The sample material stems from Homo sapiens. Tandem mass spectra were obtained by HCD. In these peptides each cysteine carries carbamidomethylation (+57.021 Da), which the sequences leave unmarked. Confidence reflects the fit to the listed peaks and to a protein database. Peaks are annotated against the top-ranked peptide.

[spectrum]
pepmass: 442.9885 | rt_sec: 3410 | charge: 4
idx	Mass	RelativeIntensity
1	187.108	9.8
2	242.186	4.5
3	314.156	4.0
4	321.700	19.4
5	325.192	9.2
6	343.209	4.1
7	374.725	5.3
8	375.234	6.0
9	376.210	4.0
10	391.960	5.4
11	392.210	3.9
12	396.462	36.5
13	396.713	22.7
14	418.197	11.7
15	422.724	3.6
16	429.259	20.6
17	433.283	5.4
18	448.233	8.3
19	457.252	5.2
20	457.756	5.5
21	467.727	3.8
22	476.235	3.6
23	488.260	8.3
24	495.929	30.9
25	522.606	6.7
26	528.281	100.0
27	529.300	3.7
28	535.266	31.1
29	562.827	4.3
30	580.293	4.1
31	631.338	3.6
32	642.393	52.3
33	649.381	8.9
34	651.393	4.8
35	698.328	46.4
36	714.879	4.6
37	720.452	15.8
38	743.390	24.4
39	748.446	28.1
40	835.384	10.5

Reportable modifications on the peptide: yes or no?
No reportable modification.

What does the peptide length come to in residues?
Number of residues: 15.

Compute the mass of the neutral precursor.
Applying (m/z − 1.00728) × 4 yields 1767.925 Da.

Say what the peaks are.
448.233 = y3 | 535.266 = y4 | 698.328 = y5 | 835.384 = y6 | 418.197 = y6(2+) | 467.727 = y7(2+) | 714.879 = y11(2+) | 743.390 = y12(2+) | 495.929 = y12(3+) | 528.281 = y13(3+) | 396.462 = y13(4+) | 187.108 = b2 | 649.381 = int. PGLRPQ | 396.713 = y13(4+) iso1

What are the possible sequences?
SVPGLRPQVHYSCIR [firm, 99%]